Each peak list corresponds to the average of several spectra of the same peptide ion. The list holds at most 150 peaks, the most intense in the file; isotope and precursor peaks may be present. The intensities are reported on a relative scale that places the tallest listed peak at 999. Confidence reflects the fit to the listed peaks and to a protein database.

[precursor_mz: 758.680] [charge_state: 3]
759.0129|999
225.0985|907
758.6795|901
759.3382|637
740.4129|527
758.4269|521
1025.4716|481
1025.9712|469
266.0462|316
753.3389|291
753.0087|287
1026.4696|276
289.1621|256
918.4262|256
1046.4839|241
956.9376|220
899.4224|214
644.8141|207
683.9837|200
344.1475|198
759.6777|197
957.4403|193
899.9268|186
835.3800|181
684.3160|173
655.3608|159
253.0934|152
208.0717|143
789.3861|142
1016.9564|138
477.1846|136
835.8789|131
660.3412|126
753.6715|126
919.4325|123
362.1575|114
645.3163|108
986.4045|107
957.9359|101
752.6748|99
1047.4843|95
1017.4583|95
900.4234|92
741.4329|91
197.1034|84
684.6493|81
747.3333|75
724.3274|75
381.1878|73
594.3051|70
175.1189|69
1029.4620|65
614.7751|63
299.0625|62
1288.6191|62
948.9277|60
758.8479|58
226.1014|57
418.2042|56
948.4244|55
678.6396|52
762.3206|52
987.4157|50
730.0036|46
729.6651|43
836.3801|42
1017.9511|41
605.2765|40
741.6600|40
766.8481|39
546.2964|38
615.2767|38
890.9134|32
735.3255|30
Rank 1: SHHDKHEDNKQEENKENR [99%]
Theoretical neutral mass: 2273.0169 Da; Explained intensity: 83%; Bonds covered: 15 of 17; Source protein: Filaggrin (FLG, P20930); Protein positions: 105-122; Order taken from the database: E7-D8, N9-K10
Assigned peaks: 175.1189 (y1), 197.1034 (a2), 225.0985 (b2), 226.1014 (b2 iso1), 253.0934 (int HD), 289.1621 (y2), 344.1475 (b3-18), 362.1575 (b3), 381.1878 (int HDK), 418.2042 (y3), 477.1846 (b4), 546.2964 (y4), 605.2765 (b5), 614.7751 (b10^2+), 615.2767 (b10^2+ iso1), 644.8141 (y10^2+), 645.3163 (y10^2+ iso1), 660.3412 (y5), 683.9837 (y16^3+), 684.3160 (y16^3+ iso1), 684.6493 (y16^3+ iso2), 724.3274 (b6-18), 729.6651 (y17^3+), 730.0036 (y17^3+ iso1), 752.6748 (p-18^3+), 753.0087 (p-17^3+), 753.3389 (p-17^3+ iso1), 753.6715 (p-17^3+ iso2), 758.6795 (p^3+), 759.0129 (p^3+ iso1), 759.3382 (p^3+ iso2), 759.6777 (p^3+ iso3), 766.8481 (y12^2+), 789.3861 (y6), 835.3800 (y13^2+), 835.8789 (y13^2+ iso1), 836.3801 (y13^2+ iso2), 890.9134 (y14-17^2+), 899.4224 (y14^2+), 899.9268 (y14^2+ iso1), 900.4234 (y14^2+ iso2), 918.4262 (y7), 919.4325 (y7 iso1), 948.4244 (y15-17^2+), 948.9277 (y15-17^2+ iso1), 956.9376 (y15^2+), 957.4403 (y15^2+ iso1), 957.9359 (y15^2+ iso2), 986.4045 (b8), 987.4157 (b8 iso1), 1016.9564 (y16-17^2+), 1017.4583 (y16-17^2+ iso1), 1017.9511 (y16-17^2+ iso2), 1025.4716 (y16^2+), 1025.9712 (y16^2+ iso1), 1026.4696 (y16^2+ iso2), 1029.4620 (y8-17), 1046.4839 (y8), 1047.4843 (y8 iso1), 1288.6191 (y10)

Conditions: The sample under study is from Homo sapiens. Tandem mass spectra were obtained by HCD.